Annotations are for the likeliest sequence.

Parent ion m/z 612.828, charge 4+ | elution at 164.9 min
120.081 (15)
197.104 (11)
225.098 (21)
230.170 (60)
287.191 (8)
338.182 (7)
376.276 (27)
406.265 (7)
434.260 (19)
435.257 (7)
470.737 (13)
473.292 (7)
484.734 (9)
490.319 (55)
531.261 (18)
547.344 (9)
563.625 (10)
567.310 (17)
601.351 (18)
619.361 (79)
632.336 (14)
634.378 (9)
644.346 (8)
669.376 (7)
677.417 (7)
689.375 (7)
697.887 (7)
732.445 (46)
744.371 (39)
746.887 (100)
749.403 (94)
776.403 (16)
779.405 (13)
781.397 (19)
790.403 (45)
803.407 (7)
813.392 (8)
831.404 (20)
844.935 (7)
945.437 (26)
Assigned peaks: y1 at 376.276; y2 at 490.319; y3 at 619.361; y4 at 732.445; y5^2 at 435.257; b1 at 287.191; b2 at 434.260; b3 at 547.344; b4 at 634.378; b5 at 749.403; b8^2 at 567.310; b10^2 at 689.375; b11^2 at 746.887; b12^2 at 790.403; y2-17 at 473.292; y3-18 at 601.351; b12-18^2 at 781.397; a2 at 406.265; SH-28 internal at 197.104; SH internal at 225.098; SHL internal at 338.182; imm(F) at 120.081; intact tag at 230.170
Best match: [TMT6plex]-GFLSDLRDMLDSHLENK[TMT6plex]
Estimated confidence: 99%
PTMs: a TMT 6/10/11-plex tag on the N-terminus and a TMT 6/10/11-plex tag on K17; Chemical formula: C101[13C]8H176N26[15N]2O33S; Theoretical neutral mass: 2447.2884 Da; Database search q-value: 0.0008; Species: Homo sapiens

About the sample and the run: The sample material stems from Homo sapiens. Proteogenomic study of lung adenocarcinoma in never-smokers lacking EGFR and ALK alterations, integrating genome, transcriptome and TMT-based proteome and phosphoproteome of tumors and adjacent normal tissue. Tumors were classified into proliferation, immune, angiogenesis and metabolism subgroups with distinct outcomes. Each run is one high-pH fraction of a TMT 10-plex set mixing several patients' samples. Digestion protease: trypsin. Measured on Q Exactive (HCD).